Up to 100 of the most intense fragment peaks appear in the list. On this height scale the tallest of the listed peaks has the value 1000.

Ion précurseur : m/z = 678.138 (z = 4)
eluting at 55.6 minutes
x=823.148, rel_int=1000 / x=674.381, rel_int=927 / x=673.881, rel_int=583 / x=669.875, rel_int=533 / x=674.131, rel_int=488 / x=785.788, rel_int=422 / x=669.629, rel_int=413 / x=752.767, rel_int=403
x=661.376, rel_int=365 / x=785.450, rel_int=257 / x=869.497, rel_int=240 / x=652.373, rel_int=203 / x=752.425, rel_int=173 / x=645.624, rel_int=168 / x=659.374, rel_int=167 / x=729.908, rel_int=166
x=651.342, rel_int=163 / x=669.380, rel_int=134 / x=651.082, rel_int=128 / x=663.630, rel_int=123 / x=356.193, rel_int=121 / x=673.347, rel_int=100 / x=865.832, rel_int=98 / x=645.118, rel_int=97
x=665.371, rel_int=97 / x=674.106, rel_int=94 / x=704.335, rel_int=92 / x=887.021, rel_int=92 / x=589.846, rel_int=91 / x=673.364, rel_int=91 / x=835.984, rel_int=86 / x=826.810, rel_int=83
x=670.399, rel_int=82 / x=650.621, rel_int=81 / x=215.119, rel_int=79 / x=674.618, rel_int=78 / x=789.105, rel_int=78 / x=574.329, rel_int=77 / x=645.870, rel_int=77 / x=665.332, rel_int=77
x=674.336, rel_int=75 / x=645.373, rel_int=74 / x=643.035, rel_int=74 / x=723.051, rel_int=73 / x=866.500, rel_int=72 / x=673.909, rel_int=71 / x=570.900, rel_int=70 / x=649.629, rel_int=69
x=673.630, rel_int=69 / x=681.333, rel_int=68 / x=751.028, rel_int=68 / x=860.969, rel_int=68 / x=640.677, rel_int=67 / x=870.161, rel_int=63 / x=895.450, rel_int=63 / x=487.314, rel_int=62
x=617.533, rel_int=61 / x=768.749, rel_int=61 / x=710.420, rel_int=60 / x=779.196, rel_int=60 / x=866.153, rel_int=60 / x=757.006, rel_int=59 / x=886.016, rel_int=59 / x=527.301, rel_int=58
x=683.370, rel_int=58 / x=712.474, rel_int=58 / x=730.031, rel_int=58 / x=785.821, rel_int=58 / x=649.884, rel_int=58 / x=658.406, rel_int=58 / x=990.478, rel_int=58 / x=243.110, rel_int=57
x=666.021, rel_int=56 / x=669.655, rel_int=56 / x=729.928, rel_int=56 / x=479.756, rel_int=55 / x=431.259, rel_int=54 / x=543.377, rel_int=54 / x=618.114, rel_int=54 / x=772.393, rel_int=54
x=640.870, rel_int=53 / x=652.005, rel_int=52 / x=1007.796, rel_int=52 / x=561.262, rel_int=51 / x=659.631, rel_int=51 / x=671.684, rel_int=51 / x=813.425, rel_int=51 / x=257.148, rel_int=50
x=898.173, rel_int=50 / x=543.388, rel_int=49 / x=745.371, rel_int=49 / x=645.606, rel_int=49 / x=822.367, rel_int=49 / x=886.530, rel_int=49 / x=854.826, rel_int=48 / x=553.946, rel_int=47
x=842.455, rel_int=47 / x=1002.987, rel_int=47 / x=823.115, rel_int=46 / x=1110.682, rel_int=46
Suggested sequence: NQLVEVEKVVLHPDHSKVDIGLIK
Est. probability: 90%
Chemical formula: C122H205N33O36
Intensity explained: 45%
Cleavages seen: 10 of 23
Protein match: Haptoglobin (HP, Q2TBU0)
Peak labels:
- y22(3+), 823.148
- precursor-NH3(4+) M+2, 674.381
- precursor-NH3(4+), 673.881
- precursor-NH3(4+) M+1, 674.131
- y21(3+) M+1, 785.788
- y12(2+), 661.376
- y21(3+), 785.450
- y12-H2O(2+), 652.373
- y20(3+), 752.425
- y13(2+), 729.908
- b3, 356.193
- y23(3+), 865.832
- b6-H2O, 665.371
- y15(2+), 835.984
- b19(3+), 723.051
- y23(4+), 649.629
- precursor-H2O(4+), 673.630
- b15-NH3(2+), 860.969
- b6, 683.370
- y23(4+) M+1, 649.884
- y6, 658.406
- b2, 243.110
- y5, 543.388

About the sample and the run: The biological source of the sample is Bos taurus. Recorded for this sample: material: feces; setting: rewilded free-ranging herd, forest and coastal foraging; extract: microbial cell protein, in-gel tryptic digest. Protease used: trypsin. Spectra from timsTOF Pro.